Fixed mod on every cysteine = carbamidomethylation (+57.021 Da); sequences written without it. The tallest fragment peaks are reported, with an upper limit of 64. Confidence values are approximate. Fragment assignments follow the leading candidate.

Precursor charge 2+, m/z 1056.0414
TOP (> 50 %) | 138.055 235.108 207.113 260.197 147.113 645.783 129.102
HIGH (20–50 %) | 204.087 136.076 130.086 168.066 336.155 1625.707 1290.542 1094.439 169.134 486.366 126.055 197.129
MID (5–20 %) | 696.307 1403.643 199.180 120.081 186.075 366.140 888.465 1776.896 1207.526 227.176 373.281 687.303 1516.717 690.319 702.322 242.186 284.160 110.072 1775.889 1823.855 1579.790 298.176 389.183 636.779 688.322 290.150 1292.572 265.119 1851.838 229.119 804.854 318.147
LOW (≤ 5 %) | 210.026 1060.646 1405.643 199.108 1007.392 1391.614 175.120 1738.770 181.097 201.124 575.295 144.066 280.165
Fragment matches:
mz,ion
120.081,immonium F
129.102,y1-H2O
130.086,y1-NH3
136.076,immonium Y
147.113,y1
169.134,int PV-CO
181.097,int TP-H2O
197.129,int PV
199.108,int TP
199.180,int LI-CO
201.124,int DL-CO
207.113,a2
227.176,int LI
229.119,int DL
235.108,b2
242.186,y2-H2O
260.197,y2
265.119,int YT
280.165,int TPV-H2O
284.160,int PVS
298.176,int TPV
318.147,b3-H2O
336.155,b3
373.281,y3
486.366,y4
688.322,b7-H2O
888.465,y16²⁺
1060.646,y9
1207.526,b11
1579.790,y14
1625.707,b15
Possible peptides: {"AYTPVSSDDDRGFVDLIIK": "near certain, 99%"}
Theoretical neutral mass: 2110.0582 Da
Error: +4.7 ppm
Share of listed intensity explained: 57%
Cleavages seen: 9 of 18
Measured neutral mass: 2110.068 Da

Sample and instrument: The sample originates from Homo sapiens. Conditions of this sample: material: ejaculated spermatozoa. Enzyme used for proteolysis: trypsin. Acquired with HCD fragmentation.